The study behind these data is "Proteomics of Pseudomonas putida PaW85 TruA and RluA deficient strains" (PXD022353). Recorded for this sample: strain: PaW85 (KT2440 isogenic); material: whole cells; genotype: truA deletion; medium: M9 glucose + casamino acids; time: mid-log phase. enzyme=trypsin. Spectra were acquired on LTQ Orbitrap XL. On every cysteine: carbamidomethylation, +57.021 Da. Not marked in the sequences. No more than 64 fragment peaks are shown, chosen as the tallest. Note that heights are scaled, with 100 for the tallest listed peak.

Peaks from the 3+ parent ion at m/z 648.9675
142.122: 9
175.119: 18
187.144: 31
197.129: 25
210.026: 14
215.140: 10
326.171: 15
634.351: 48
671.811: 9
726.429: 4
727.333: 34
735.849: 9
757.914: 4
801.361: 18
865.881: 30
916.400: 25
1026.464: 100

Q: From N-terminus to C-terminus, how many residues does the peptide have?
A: 16 amino acid residues.

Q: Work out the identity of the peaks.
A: y8 = 1026.464; y12-NH3^2 = 727.333; a2 = 187.144; y14^2 = 865.881; y15^2 = 916.400; b2-H2O = 197.129; y1 = 175.119; y13^2 = 801.361; b3-H2O = 326.171; b2 = 215.140; y12^2 = 735.849; y11^2 = 671.811

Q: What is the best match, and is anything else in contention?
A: LTEMQGMKPSDFNQYR (90%)